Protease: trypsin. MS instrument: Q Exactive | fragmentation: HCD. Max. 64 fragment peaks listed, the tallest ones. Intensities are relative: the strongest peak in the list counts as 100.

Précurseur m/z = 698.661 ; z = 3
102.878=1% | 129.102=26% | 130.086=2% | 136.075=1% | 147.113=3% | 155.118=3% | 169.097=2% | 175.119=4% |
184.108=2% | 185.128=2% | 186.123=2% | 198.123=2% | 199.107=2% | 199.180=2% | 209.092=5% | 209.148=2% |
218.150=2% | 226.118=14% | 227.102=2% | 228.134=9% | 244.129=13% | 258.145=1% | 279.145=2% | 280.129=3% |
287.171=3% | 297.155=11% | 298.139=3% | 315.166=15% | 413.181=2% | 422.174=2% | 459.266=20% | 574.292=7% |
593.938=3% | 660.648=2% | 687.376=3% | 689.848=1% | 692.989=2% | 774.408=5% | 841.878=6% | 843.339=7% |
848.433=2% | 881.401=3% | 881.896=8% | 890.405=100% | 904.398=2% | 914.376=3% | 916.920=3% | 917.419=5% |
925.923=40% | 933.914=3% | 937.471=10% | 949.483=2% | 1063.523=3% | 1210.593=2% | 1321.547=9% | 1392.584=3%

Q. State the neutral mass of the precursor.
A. The neutral mass is 2092.961 Da, from (m/z − 1.00728) × 3.

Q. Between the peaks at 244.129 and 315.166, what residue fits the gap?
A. Gap: 71.037 | Match: alanine (A) | Residue mass: 71.037

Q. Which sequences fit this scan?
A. {"DKAPGQREC(cam)DYSIDGINR": 0.99}

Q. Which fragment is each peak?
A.
- 136.075: imm(Y)
- 169.097: int(AP)
- 175.119: y1
- 226.118: b2-H2O
- 227.102: b2-NH3
- 228.134: int(IN)
- 244.129: b2
- 287.171: a3
- 297.155: b3-H2O
- 298.139: b3-NH3
- 315.166: b3
- 459.266: y4
- 574.292: y5
- 593.938: y15 3+
- 687.376: y6
- 692.989: parent-NH3 3+
- 774.408: y7
- 841.878: y14 2+
- 881.401: y15-H2O 2+
- 881.896: y15-NH3 2+
- 890.405: y15 2+
- 916.920: y16-H2O 2+
- 917.419: y16-NH3 2+
- 925.923: y16 2+
- 937.471: y8